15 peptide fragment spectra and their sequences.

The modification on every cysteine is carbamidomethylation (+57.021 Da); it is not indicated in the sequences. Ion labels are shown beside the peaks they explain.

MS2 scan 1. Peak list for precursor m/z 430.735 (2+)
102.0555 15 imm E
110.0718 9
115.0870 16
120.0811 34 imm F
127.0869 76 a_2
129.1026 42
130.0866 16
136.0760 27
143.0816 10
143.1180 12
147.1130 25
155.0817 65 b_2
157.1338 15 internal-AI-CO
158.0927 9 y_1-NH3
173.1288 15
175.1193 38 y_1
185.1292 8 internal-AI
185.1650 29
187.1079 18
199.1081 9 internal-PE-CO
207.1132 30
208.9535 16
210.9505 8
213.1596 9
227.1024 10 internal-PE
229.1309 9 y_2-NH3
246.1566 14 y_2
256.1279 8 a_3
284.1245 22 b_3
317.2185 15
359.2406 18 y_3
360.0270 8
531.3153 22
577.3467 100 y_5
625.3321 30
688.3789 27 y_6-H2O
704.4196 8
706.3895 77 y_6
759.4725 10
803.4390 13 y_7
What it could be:
- GPEFAIAR (confident, 99%)
Intensity explained: 60% | From protein: Uncharacterized protein (Tb11.01.5780, Q382B8)

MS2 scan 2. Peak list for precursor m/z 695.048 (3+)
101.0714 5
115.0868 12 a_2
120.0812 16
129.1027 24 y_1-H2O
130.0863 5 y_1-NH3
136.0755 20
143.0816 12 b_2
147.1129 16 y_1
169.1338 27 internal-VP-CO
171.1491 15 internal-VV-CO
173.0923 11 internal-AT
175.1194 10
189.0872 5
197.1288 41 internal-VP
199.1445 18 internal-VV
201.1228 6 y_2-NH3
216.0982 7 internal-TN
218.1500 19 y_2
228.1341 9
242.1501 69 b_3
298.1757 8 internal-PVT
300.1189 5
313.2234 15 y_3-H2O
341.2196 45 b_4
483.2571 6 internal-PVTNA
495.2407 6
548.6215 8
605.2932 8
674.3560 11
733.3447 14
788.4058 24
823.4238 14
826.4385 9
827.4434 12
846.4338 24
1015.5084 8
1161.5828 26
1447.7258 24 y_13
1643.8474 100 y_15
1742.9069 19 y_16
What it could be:
- AAVVVPVTNATEEDEKVIAK (probable, 90%)
Intensity explained: 68% | From protein: DNA-directed RNA polymerase I subunit RPA1 (TRP11, P16355)

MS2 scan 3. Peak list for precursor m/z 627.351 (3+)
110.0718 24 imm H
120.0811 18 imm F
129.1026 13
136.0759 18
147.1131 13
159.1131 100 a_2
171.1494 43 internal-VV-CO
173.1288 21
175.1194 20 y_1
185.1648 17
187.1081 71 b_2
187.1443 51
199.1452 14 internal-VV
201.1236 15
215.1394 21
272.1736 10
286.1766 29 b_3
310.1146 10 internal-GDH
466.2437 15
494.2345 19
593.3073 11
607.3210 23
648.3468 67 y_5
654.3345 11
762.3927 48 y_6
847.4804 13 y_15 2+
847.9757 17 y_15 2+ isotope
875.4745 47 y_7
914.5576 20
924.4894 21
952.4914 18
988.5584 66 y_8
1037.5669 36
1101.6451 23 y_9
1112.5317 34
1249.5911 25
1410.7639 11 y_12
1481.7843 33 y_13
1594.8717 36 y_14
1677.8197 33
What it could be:
- SVVLAGDHILLNPTQFR (confident, 99%)
Intensity explained: 61% | From protein: ATP-dependent DEAD/H RNA helicase, putative (Tb03.48O8.220, Q582X2)

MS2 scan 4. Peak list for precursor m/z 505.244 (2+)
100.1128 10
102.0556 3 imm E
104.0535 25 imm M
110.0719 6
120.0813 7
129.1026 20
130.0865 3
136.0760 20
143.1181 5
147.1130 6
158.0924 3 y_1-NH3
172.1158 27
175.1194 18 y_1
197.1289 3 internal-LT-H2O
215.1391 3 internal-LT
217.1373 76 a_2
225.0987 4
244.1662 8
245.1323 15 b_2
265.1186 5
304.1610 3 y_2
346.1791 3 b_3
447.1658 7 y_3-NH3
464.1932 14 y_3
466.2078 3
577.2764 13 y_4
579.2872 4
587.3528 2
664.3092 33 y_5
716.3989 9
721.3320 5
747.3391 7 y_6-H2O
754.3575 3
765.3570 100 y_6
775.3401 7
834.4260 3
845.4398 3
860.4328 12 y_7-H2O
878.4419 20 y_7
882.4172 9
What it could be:
- MLTSICER (confident, 99%)
Intensity explained: 68%

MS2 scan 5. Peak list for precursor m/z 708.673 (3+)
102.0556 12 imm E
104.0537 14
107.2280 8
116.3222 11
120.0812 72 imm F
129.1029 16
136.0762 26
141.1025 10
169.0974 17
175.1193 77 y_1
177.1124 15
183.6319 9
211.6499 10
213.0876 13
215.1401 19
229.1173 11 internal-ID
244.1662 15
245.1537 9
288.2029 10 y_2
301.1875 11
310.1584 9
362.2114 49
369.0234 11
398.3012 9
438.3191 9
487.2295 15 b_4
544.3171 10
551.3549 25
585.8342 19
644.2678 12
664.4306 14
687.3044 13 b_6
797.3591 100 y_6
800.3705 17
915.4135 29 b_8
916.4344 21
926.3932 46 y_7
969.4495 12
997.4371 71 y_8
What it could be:
- NPFQAEIDVIAESCDFLR (probable, 90%)
Intensity explained: 52% | From protein: Multifunctional fusion protein (Tb10.70.4280, Q38BS5)

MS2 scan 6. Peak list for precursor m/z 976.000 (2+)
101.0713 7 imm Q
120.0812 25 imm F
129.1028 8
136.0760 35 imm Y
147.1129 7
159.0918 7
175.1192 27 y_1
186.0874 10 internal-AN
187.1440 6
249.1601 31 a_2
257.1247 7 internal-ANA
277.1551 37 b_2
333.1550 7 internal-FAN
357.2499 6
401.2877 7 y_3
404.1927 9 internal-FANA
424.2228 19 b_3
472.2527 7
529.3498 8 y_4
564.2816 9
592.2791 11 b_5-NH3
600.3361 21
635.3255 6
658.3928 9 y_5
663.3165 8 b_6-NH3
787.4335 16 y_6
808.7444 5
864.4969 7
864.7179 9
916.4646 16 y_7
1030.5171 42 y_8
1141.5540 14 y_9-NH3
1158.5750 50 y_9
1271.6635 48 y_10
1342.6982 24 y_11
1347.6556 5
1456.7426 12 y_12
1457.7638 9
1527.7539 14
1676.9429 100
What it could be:
- YLFANALQNEEEQLIR (confident, 99%)
Intensity explained: 68%

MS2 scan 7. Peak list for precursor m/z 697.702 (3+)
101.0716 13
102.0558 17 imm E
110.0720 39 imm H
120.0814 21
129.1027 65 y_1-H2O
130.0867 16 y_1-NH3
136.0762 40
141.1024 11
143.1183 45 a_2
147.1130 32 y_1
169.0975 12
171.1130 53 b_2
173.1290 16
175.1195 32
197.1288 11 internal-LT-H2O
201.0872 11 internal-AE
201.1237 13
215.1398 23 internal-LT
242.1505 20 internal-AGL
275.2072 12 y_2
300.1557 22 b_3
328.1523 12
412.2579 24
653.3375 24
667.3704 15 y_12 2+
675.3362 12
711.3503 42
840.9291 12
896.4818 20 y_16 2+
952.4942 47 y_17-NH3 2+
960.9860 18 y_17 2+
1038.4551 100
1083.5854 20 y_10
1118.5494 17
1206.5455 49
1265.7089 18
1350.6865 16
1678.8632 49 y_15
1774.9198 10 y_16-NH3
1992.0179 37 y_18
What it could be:
- VAELTEDHIGHAGLMEIKK (probable, 90%)
Intensity explained: 55% | From protein: T-complex protein 1 subunit gamma (Tb08.28L1.90, Q57YZ8)

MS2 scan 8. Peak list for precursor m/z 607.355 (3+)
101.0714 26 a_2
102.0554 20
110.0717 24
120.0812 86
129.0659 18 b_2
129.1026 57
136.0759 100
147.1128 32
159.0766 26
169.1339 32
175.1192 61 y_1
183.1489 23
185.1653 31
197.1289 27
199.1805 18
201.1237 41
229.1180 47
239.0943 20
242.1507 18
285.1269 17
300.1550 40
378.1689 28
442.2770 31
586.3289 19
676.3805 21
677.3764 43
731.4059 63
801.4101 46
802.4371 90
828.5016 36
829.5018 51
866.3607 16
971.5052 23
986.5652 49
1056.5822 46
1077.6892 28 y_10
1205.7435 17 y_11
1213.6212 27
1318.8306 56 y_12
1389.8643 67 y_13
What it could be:
- GASSQALQGAPLPVVIRR (probable, 90%)
Intensity explained: 18% | From protein: Flagellar attachment zone protein 1 conserved domain-containing protein (Tb09.160.1160, Q38FS0)

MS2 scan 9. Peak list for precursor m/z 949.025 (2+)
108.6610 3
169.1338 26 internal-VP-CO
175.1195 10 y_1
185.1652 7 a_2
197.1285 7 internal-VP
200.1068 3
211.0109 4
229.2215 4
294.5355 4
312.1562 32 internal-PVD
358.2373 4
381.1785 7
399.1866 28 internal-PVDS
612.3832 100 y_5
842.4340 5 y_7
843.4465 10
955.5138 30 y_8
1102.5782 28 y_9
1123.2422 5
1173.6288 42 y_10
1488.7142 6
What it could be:
- LVPVDSLAFIDDPQLVR (probable, 90%)
Intensity explained: 86%

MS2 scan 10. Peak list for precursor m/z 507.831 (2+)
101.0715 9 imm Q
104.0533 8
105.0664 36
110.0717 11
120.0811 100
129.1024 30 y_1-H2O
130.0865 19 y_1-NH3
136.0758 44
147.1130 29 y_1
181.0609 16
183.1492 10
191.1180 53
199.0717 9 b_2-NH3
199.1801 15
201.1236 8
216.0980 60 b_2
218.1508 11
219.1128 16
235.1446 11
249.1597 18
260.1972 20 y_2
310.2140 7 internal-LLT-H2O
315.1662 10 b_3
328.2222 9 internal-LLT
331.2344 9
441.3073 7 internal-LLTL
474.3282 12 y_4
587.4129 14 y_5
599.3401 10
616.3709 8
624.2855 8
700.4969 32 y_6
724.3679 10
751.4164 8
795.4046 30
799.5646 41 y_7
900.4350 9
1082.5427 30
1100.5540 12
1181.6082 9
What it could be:
- SQVLLTLLK (confident, 99%)
Intensity explained: 38% | From protein: Choline/carnitine acyltransferase domain-containing protein (Tb11.01.0250, Q384I9)

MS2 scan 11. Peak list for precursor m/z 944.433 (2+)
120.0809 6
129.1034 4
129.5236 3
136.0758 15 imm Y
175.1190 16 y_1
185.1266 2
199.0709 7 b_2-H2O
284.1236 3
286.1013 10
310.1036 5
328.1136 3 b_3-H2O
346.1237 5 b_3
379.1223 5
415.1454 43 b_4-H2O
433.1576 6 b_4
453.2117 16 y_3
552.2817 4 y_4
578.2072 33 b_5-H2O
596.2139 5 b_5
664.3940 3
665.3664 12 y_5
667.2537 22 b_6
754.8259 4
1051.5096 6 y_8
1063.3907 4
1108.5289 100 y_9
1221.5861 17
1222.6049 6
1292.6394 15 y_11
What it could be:
- [Acetyl]-SSESYAIGQEELVYDR (confident, 99%)
Intensity explained: 81% | From protein: DNA-directed RNA polymerases II subunit, putative (Tb10.389.0110, Q388R5)

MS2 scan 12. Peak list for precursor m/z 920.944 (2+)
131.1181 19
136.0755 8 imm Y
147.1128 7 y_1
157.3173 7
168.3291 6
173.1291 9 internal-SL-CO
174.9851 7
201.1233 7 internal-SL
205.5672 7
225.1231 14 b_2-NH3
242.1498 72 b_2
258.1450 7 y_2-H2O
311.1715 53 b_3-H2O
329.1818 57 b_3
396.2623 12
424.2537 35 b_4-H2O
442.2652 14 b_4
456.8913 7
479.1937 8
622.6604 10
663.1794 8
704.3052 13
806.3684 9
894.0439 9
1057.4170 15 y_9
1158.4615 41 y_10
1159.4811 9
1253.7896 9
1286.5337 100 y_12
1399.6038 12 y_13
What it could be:
- LQSLLGATYNSCGEAEK (probable, 90%)
Intensity explained: 76% | From protein: RNA-binding protein, putative (Tb06.4M18.1180, Q584Q1)

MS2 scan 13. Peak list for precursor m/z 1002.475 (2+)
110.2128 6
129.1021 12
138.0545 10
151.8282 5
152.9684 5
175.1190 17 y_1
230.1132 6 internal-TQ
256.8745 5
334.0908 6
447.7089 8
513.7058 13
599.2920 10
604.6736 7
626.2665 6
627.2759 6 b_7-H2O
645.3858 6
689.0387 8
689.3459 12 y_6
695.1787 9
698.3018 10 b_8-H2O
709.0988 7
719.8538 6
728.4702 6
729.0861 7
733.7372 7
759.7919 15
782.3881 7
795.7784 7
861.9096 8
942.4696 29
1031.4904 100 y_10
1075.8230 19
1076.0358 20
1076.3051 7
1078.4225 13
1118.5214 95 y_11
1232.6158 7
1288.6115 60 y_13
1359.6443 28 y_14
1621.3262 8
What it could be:
- AATQSGEAGLSPSGTGSCPIR (probable, 90%)
Intensity explained: 54% | From protein: Uncharacterized protein (Tb03.48K5.740, Q582N9)

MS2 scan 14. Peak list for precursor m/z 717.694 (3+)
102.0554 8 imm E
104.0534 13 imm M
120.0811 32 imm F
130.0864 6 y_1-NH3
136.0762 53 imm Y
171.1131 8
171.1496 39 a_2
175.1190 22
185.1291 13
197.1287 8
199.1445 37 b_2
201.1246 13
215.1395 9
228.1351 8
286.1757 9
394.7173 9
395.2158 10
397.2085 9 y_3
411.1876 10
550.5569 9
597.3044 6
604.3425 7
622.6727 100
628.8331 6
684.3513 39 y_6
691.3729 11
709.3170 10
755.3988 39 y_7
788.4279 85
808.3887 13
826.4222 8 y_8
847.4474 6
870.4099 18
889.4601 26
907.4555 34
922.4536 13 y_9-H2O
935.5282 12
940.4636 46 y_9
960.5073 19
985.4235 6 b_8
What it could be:
- VVMYTFDEILNAASSISYK (probable, 90%)
Intensity explained: 42% | From protein: Peptidase, putative (Tb08.10K10.800, Q57YQ9)

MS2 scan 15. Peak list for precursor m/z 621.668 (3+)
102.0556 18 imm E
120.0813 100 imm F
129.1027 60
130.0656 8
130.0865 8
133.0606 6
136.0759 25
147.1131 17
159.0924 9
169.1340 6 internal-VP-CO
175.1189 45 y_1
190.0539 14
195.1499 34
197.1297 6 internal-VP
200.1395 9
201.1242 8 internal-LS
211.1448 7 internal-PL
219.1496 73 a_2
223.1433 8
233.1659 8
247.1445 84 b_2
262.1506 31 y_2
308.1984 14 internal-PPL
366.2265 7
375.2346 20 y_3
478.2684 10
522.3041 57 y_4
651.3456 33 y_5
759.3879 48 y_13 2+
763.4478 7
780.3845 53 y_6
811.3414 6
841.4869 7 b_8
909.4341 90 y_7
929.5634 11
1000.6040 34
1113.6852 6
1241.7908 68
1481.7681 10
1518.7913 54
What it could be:
- VFVPPLSTLEEEFISR (confident, 99%)
Intensity explained: 62% | From protein: Uncharacterized protein (Tb11.02.3880, Q385G3)

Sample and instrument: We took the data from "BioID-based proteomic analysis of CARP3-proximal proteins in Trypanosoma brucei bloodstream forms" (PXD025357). The sample under study is from Trypanosoma brucei. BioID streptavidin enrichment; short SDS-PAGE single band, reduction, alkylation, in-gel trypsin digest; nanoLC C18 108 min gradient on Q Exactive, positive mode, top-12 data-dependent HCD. Digestion: trypsin. Spectrometer: Q Exactive. Peaks come from MaxQuant's processed lists, in which most multiply charged fragments are given as 1+.